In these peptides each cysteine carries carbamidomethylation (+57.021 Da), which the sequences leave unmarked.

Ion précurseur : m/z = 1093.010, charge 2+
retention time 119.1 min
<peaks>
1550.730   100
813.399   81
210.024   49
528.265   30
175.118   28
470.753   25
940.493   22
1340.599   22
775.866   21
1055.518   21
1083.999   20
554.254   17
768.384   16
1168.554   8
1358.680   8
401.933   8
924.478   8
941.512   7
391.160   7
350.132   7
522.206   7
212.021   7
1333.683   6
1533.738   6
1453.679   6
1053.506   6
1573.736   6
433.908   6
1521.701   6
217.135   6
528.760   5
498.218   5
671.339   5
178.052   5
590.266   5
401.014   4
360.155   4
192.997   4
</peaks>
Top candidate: MLDAGFPLGDDEGVTITYDR
Certainty: 99%
Alternative assignments: none found
Modified residues: none | Monoisotopic mass: 2184.0045 Da | Explained intensity: 45% | Protein: RNA polymerase-associated protein RapA (rapA, Q9HYT6) | Stretches of unproven order: M1-D3, A4-F6, G9-D10, G13-V14, T15-I16, T17-D19
Ion assignments:
175.118 y1
554.254 y4
768.384 y6
924.478 y8
1053.506 y9
1168.554 y10
1340.599 y12
1453.679 y13
1550.730 y14
775.866 y14++
360.155 b3
217.135 a2
1083.999 precursor-H2O++
391.160 internal-DAGF
498.218 internal-PLGDD

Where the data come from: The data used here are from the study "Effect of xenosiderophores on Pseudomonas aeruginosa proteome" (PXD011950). The analysed material came from Pseudomonas aeruginosa PAO1. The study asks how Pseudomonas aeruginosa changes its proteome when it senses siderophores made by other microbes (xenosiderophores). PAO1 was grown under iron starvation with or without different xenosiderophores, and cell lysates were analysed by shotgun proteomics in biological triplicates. Sample details: strain: PAO1; material: cell lysate; medium: iron-starvation medium. The proteins underwent trypsin digestion. For these measurements the instrument was Q Exactive.